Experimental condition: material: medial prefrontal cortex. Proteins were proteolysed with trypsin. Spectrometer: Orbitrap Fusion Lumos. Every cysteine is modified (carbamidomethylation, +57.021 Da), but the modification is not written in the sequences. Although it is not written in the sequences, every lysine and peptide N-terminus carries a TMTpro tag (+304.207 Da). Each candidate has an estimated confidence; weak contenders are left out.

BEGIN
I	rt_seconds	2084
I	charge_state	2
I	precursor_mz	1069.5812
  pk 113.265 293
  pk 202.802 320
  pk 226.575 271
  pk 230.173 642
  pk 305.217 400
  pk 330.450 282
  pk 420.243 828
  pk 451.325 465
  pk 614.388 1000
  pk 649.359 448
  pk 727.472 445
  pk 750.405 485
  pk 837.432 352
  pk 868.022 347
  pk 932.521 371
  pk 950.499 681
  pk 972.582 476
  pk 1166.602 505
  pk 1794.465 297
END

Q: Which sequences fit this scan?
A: DTQTSITDSSAIYK
Estimated confidence: very strong

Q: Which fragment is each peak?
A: y2 (614.39); b1 (420.24); b6 (950.50); b8 (1166.60); b4 (750.41); y6 (972.58); y1 (451.33); b3 (649.36); y3 (727.47); tag ion (305.22); b6-H2O (932.52); b5 (837.43)

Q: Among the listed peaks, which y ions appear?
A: y1, y2, y3 and y6.

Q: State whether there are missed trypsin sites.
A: No.

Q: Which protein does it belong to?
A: Signal recognition particle receptor subunit beta (Srprb, P47758), residues 89 to 102.